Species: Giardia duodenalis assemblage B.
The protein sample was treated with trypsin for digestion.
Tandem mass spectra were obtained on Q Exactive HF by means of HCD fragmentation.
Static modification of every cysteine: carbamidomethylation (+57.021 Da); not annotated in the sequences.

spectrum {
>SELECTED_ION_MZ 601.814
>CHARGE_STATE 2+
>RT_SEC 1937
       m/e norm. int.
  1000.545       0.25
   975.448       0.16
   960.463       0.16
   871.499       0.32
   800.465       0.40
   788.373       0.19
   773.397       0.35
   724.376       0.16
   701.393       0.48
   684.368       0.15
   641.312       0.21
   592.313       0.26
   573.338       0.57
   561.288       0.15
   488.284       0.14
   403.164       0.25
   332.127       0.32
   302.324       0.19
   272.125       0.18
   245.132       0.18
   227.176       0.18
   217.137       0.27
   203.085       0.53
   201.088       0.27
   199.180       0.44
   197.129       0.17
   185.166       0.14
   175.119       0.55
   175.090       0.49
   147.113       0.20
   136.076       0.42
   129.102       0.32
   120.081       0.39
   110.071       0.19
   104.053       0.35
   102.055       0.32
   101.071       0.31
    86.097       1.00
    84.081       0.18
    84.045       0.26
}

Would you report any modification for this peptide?
The answer is no.

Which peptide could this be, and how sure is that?
MAEAVQGIIDR (confident, 99%)

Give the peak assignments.
* 84.05 = imm(E-H2O)
* 86.10 = imm(L/I)
* 101.07 = imm(Q)
* 102.06 = imm(E)
* 104.05 = imm(M)
* 175.09 = a2+
* 175.12 = y1+
* 199.18 = int(II-CO)
* 201.09 = int(AE)
* 203.09 = b2+
* 227.18 = int(II)
* 272.13 = int(AEA)
* 332.13 = b3+
* 403.16 = b4+
* 573.34 = y5+
* 684.37 = y6-NH3+
* 701.39 = y6+
* 800.47 = y7+
* 871.50 = y8+
* 1000.55 = y9+

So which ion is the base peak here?
The peak at m/z 86.097 is the ion imm(L/I), which here means the immonium ion of leucine or isoleucine.